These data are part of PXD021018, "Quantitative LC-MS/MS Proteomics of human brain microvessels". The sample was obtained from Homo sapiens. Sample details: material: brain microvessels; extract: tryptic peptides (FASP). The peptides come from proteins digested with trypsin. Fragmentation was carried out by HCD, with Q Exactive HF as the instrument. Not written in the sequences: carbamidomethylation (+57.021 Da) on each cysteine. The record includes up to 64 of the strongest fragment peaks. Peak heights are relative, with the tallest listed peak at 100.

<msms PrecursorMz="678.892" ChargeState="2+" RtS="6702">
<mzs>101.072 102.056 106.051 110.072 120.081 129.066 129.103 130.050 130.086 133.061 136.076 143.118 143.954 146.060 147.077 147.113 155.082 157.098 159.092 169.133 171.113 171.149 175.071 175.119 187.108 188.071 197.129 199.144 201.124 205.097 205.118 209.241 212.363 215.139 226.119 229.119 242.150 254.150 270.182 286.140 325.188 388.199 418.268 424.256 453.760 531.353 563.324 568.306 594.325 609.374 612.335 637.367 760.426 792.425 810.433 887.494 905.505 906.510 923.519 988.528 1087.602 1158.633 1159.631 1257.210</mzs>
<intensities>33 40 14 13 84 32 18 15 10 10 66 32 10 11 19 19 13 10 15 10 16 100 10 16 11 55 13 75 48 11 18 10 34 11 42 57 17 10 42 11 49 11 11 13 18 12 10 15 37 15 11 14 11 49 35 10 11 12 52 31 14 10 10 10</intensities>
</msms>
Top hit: VVAVDINDLGTIK (0.99)
Mods: none; Molecular formula: C60H105N15O20; Monoisotopic mass: 1355.7660 Da; Bonds covered: 7 of 12; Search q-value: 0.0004; Neutral mass: 1355.769 Da; Stretches of unproven order: D5-I6, N7-D8, G10-I12
Fragment annotation: y1 147.113 | y4 418.268 | y5 531.353 | y7 760.426 | y9 988.528 | y10 1087.602 | y11 1158.633 | b2 199.144 | b3 270.182 | y1-18 129.103 | y1-17 130.086 | a2 171.149 | int(AVD) 286.140 | y11 M+1 1159.631